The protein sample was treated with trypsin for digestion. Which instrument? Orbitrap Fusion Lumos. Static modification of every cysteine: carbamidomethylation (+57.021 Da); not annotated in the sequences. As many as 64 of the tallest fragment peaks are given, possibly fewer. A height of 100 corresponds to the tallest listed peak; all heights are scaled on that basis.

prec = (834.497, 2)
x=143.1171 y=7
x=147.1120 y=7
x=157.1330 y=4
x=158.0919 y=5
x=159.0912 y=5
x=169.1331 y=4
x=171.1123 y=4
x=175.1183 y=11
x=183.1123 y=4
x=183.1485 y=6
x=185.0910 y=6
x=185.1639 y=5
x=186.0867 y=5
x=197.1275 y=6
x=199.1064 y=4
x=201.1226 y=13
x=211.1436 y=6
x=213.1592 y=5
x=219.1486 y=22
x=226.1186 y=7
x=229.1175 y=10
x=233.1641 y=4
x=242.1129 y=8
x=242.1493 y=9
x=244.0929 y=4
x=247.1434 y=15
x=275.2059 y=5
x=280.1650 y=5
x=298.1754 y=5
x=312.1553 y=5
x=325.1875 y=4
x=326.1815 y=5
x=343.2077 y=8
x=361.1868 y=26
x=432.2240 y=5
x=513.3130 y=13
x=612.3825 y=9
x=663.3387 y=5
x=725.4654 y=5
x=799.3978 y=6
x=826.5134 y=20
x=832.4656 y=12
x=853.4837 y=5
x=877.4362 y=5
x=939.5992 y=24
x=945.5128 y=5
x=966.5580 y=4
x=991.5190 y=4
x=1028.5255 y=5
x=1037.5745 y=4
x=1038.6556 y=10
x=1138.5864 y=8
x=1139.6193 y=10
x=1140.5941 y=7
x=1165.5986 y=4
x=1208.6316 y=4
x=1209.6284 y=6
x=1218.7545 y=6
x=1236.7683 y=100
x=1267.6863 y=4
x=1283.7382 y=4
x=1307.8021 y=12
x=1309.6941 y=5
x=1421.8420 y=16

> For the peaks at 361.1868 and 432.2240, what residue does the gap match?
Observed difference: 71.0372. Matching residue: alanine (A). Residue mass: 71.0371.

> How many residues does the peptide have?
Residues: 16.

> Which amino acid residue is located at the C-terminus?
Arginine, R.

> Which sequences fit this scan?
FVNAPTVITLVGLPAR
Estimated confidence: confident

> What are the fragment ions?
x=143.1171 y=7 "internal GL-CO"
x=147.1120 y=7 "none"
x=157.1330 y=4 "none"
x=158.0919 y=5 "y1-NH3"
x=159.0912 y=5 "none"
x=169.1331 y=4 "none"
x=171.1123 y=4 "internal GL"
x=175.1183 y=11 "y1"
x=183.1123 y=4 "internal TV-H2O"
x=183.1485 y=6 "internal LP-CO"
x=185.0910 y=6 "none"
x=185.1639 y=5 "internal VI-CO"
x=186.0867 y=5 "internal NA"
x=197.1275 y=6 "none"
x=199.1064 y=4 "internal PT"
x=201.1226 y=13 "internal TV"
x=211.1436 y=6 "internal LP"
x=213.1592 y=5 "internal VI"
x=219.1486 y=22 "a2"
x=226.1186 y=7 "none"
x=229.1175 y=10 "none"
x=233.1641 y=4 "none"
x=242.1129 y=8 "none"
x=242.1493 y=9 "none"
x=244.0929 y=4 "none"
x=247.1434 y=15 "b2"
x=275.2059 y=5 "none"
x=280.1650 y=5 "internal PTV-H2O"
x=298.1754 y=5 "internal PTV"
x=312.1553 y=5 "none"
x=325.1875 y=4 "none"
x=326.1815 y=5 "y3-NH3"
x=343.2077 y=8 "y3"
x=361.1868 y=26 "b3"
x=432.2240 y=5 "b4"
x=513.3130 y=13 "y5"
x=612.3825 y=9 "y6"
x=663.3387 y=5 "none"
x=725.4654 y=5 "y7"
x=799.3978 y=6 "none"
x=826.5134 y=20 "y8"
x=832.4656 y=12 "none"
x=853.4837 y=5 "none"
x=877.4362 y=5 "none"
x=939.5992 y=24 "y9"
x=945.5128 y=5 "none"
x=966.5580 y=4 "none"
x=991.5190 y=4 "none"
x=1028.5255 y=5 "none"
x=1037.5745 y=4 "none"
x=1038.6556 y=10 "y10"
x=1138.5864 y=8 "none"
x=1139.6193 y=10 "none"
x=1140.5941 y=7 "none"
x=1165.5986 y=4 "none"
x=1208.6316 y=4 "none"
x=1209.6284 y=6 "none"
x=1218.7545 y=6 "y12-H2O"
x=1236.7683 y=100 "y12"
x=1267.6863 y=4 "none"
x=1283.7382 y=4 "none"
x=1307.8021 y=12 "y13"
x=1309.6941 y=5 "none"
x=1421.8420 y=16 "y14"

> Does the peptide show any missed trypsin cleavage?
No, none.